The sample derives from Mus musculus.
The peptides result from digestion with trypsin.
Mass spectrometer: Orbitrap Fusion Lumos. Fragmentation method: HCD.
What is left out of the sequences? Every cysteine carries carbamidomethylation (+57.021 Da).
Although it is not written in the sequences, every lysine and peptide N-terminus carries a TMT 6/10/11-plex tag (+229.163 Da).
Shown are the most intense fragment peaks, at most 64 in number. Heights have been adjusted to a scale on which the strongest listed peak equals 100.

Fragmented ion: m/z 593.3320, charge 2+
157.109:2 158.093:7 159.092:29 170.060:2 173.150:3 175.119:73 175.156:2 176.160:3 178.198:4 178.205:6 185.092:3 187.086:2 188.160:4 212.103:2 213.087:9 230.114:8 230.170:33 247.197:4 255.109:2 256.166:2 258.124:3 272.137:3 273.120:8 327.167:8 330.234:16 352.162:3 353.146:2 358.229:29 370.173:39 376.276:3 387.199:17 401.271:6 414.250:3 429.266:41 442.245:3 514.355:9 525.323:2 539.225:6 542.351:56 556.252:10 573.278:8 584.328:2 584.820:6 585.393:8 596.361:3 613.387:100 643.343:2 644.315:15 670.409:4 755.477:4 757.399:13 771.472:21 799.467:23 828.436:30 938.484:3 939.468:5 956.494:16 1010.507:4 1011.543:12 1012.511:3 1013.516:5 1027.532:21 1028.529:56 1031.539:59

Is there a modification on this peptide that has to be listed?
No, none.

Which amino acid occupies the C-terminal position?
R = arginine.

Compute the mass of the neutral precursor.
Result 1184.649 Da; calc: (m/z − 1.00728) × 2.

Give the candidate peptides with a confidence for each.
1) QALAWPDR (99%)

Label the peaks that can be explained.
{"613.387": "b(4)", "175.119": "y(1)", "542.351": "b(3)", "429.266": "b(2)", "370.173": "y(3)-17", "230.170": "cleaved tag", "828.436": "y(7)", "358.229": "b(1)", "159.092": "imm(W)", "799.467": "b(5)", "771.472": "a(5)", "387.199": "y(3)", "330.234": "a(1)", "644.315": "y(5)", "757.399": "y(6)", "1011.543": "b(7)", "556.252": "y(4)-17", "514.355": "a(3)", "213.087": "int(PD)", "573.278": "y(4)", "273.120": "y(2)-17", "585.393": "a(4)", "158.093": "y(1)-17", "401.271": "a(2)", "584.820": "parent-17(2+)", "596.361": "b(4)-17", "272.137": "y(2)-18", "442.245": "int(ALAW)", "258.124": "int(AW)", "185.092": "int(PD-28)", "584.328": "parent-18(2+)", "525.323": "b(3)-17", "256.166": "int(ALA)", "157.109": "y(1)-18"}

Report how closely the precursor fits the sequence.
The mass error is -0.9 ppm, as the calculated m/z is 593.3325.

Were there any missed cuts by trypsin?
No missed sites.

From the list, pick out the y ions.
y1, y3, y4, y5, y6 and y7.